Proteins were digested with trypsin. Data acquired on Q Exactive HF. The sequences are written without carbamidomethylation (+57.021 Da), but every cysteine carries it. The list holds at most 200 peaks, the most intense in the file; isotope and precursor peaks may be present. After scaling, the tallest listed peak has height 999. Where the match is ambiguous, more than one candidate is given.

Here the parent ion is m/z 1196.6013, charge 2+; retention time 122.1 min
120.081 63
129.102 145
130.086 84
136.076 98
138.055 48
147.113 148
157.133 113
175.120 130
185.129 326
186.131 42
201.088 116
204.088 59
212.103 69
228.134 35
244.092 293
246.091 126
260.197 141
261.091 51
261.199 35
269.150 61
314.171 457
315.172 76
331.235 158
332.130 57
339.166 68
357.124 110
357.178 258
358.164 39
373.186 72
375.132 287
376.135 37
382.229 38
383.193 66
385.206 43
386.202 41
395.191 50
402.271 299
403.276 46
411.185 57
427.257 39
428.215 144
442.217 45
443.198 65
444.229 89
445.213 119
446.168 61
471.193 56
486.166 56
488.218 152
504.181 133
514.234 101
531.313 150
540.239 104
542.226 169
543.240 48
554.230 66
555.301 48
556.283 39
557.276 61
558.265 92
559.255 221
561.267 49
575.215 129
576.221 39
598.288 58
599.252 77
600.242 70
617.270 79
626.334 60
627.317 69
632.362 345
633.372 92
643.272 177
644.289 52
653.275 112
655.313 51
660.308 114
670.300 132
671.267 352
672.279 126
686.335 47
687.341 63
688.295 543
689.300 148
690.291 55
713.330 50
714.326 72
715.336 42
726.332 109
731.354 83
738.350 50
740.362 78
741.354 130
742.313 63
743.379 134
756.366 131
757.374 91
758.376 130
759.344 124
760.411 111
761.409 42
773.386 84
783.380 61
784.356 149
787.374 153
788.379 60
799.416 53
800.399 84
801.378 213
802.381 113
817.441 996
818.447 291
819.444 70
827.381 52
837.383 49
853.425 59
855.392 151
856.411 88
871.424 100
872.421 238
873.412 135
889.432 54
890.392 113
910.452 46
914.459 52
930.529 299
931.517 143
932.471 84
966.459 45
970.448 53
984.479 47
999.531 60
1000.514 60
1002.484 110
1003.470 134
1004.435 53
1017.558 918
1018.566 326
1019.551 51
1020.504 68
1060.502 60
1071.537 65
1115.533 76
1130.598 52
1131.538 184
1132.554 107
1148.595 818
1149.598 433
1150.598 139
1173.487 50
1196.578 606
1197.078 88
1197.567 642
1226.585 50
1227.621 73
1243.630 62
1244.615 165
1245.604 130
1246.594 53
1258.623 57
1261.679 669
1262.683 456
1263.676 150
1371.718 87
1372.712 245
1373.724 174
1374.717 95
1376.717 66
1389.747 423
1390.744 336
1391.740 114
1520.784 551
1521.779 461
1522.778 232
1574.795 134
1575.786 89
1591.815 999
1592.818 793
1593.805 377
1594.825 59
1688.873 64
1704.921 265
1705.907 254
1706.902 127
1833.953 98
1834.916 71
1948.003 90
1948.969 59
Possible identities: not identified
Measured neutral mass: 2391.188 Da